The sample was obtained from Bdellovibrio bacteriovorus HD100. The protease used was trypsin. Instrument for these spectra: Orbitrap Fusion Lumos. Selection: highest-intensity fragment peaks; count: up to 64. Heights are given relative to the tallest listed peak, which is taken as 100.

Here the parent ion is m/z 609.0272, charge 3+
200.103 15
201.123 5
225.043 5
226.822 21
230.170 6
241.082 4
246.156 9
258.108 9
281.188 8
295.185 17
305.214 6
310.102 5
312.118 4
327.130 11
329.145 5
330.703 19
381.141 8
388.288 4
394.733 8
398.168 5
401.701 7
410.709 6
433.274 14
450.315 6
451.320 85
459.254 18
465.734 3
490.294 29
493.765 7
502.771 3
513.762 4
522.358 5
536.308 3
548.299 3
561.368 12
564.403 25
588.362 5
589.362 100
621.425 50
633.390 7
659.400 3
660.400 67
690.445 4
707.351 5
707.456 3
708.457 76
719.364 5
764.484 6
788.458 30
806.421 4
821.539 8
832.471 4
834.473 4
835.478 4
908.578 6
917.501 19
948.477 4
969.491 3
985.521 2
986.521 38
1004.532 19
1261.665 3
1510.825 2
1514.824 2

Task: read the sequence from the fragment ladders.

Given a precursor m/z of 609.0272 and a charge of 3+, the neutral mass equals 1824.060 Da.

With water plus a proton (19.018) as the starting point, the y ladder from the C-terminus reads:
y1 451.320: +432.302 = K(+304.21)
y2 564.403: +113.083 = L/I
y3 621.425: +57.022 = G
y4 708.457: +87.032 = S
y5 821.539: +113.082 = L/I
y6 908.578: +87.039 = S
Gap from the last y ion to MH+: 916.49 = a gap (residues unknown)

The b series is read from the N-terminus and starts from a proton (1.007):
b1 433.274: +432.267 = Q with the terminal +304.21
b2 490.294: +57.020 = G
b3 589.362: +99.068 = V
b4 660.400: +71.038 = A
b5 788.458: +128.058 = Q
b6 917.501: +129.043 = E
b7 1004.532: +87.031 = S
b 1261.665: +257.133 = a gap that could be A + W, or R + T
The whole peptide (MH+ - H2O) lies 545.39 above the last b ion, matching a gap that could be K(+304.21) + L/I

The matching sequence is [TMTpro]-QGVAQESISGIK[TMTpro], which has a calculated mass of 1824.060 Da. Telling L from I takes more than these masses.

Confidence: almost certain, 99%
Ion assignments: 451.320 (y1), 564.403 (y2), 621.425 (y3), 708.457 (y4), 821.539 (y5), 908.578 (y6), 433.274 (b1), 490.294 (b2), 589.362 (b3), 660.400 (b4), 788.458 (b5), 917.501 (b6), 1004.532 (b7), 1261.665 (b10), 690.445 (y4-H2O), 986.521 (b7-H2O), 561.368 (a3), 200.103 (internal AQ), 201.123 (internal SI), 258.108 (internal QE), 329.145 (internal AQE), 305.214 (tag ion)